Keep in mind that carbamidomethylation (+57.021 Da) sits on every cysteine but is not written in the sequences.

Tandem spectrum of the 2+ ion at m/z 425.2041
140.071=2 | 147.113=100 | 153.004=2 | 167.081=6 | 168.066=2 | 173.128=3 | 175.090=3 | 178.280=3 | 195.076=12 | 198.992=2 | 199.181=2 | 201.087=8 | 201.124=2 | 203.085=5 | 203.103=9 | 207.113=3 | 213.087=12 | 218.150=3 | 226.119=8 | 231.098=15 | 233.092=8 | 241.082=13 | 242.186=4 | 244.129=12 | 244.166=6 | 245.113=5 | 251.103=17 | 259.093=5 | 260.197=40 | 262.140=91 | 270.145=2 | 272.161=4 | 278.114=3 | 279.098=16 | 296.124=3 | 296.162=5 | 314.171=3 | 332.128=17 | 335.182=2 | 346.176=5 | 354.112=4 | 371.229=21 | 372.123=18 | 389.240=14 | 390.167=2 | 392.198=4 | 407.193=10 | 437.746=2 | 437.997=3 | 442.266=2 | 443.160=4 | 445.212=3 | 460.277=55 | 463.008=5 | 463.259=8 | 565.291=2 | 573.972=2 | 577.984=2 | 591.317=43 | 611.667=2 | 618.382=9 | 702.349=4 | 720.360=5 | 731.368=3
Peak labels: 147.113 (y1 +K), 260.197 (y2 +L), 389.240 (y3 +E), 460.277 (y4 +A), 591.317 (y5 +M), 296.162 (y5++), 720.360 (y6 +E), 259.093 (b2 +EE), 242.186 (y2-H2O), 371.229 (y3-H2O), 442.266 (y4-H2O), 702.349 (y6-H2O), 241.082 (b2-H2O), 372.123 (b3-H2O), 443.160 (b4-H2O), 231.098 (a2), 175.090 (internal MA-CO), 201.087 (internal AE), 203.085 (internal MA), 314.171 (internal AEL), 332.128 (internal EMA), 445.212 (internal MAEL)
Candidates: {"EEMAELK": "99%"}
Mass error: -1.6 ppm | Backbone bonds with an ion: 6 of 6

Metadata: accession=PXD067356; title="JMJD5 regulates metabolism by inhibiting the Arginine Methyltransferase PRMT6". Species in the dataset: Homo sapiens and Mus musculus. Recorded for this sample: genotype: JMJD5 catalytically dead mutant. Digestion was done with trypsin. These are HCD spectra acquired on Orbitrap Fusion Lumos.